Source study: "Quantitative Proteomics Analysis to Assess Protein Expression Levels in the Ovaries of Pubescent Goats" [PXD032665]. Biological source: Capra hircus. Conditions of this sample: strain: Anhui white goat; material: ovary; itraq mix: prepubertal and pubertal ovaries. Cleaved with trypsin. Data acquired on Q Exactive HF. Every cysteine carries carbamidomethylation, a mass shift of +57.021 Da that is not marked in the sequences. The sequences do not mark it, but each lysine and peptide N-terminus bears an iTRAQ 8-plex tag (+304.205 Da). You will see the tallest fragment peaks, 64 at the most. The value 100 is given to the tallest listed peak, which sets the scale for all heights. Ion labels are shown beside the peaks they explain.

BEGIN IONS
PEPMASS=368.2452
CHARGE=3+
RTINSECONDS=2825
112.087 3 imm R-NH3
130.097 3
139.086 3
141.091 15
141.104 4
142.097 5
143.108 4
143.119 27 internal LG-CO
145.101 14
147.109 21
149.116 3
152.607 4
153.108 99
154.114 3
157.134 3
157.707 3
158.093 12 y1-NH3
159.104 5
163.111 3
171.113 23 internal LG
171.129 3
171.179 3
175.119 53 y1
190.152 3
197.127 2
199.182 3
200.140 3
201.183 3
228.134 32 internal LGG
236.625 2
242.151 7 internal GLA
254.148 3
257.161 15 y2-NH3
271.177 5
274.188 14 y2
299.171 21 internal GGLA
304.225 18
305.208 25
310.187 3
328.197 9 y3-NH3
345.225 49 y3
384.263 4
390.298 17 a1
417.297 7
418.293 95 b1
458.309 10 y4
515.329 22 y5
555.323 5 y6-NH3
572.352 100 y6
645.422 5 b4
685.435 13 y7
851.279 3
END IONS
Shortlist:
- LLGGLAVR (firm, 99%)
Modifications: only the fixed ones | Formula: C43[13C]7H91N14[15N]O12 | Theoretical neutral mass: 1101.7177 Da | Mass error: -3.5 ppm | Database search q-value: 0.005 | Residues whose order the peaks leave open: none